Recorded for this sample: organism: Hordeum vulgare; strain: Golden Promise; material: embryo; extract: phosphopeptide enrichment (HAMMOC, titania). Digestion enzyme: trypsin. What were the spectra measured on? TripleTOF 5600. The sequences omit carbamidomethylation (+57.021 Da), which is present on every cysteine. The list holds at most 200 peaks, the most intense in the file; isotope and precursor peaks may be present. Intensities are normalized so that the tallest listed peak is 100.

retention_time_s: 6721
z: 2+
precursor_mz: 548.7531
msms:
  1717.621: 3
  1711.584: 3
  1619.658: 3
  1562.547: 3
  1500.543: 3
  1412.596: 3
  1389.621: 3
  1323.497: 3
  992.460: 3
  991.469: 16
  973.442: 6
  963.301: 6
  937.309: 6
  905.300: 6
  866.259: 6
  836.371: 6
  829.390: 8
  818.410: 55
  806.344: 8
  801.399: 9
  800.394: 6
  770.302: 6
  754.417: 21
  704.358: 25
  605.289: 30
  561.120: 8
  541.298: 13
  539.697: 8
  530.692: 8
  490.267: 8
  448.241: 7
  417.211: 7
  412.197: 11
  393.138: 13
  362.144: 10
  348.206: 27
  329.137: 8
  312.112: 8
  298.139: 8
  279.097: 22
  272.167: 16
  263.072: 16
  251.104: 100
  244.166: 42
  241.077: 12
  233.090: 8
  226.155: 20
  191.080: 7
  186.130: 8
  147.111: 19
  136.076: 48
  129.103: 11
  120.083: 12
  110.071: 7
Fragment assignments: 147.111 -> y1, 244.166 -> y2, 490.267 -> y4, 605.289 -> y5, 704.358 -> y6, 818.410 -> y7, 279.097 -> b2, 393.138 -> b3, 226.155 -> y2-H2O, 541.298 -> y5-CH4SO, 800.394 -> y7-H2O, 251.104 -> a2, 136.076 -> immonium Y
Likeliest peptide: DYNVDM(ox)VPK (high)
Chemical formula: C47H73N11O17S
Monoisotopic mass: 1095.4907 Da
Error: +0.9 ppm
Share of listed intensity explained: 54%
Bonds covered: 6 of 8